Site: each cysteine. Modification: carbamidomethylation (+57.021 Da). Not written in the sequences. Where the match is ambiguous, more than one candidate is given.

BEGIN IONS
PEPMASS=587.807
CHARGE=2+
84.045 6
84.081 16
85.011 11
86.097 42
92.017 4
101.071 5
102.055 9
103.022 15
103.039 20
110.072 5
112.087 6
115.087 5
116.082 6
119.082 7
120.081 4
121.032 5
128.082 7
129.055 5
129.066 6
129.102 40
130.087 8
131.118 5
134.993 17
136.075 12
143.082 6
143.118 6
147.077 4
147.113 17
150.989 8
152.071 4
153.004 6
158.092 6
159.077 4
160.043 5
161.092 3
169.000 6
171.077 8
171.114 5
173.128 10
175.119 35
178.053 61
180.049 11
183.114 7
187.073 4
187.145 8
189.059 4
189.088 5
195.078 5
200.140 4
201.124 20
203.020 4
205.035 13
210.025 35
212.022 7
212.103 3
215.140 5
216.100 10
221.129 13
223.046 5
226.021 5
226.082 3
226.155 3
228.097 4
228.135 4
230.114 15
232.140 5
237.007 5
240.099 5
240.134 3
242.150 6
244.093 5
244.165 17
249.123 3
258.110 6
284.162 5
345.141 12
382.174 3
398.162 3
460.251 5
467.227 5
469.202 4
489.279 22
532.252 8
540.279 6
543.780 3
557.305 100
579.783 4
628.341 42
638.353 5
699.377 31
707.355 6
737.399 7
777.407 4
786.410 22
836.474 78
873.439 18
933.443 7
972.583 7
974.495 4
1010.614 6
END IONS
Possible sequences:
1. LSTSSAAPPTSR: firm, 99%
Theoretical neutral mass: 1173.5990 Da; Bond coverage: 8 of 11; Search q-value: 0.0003
Peak identities: 557.305 [y5]; 86.097 [imm L/I]; 628.341 [y6]; 175.119 [y1]; 699.377 [y7]; 786.410 [y8]; 201.124 [b2]; 873.439 [y9]; 230.114 [internal SAA]; 173.128 [a2]; 183.114 [b2-H2O]; 540.279 [y5-NH3]; 158.092 [y1-NH3]; 112.087 [imm R-NH3]; 460.251 [y4]; 284.162 [b3-H2O]; 974.495 [y10]; 240.134 [internal AAP]; 212.103 [internal SAA-H2O]

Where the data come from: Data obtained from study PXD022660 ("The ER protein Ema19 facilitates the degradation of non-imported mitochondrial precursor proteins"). Organisms in this study: Chlamydomonas reinhardtii and Saccharomyces cerevisiae. Experimental condition: material: cell lysate; medium: full medium with 2% glucose; extract: GFP-Trap co-immunoprecipitation, on-bead tryptic digest. The digestion used trypsin. Measured on Q Exactive HF. Fragment m/z values are singly charged equivalents where a charge could be assigned, and as recorded otherwise.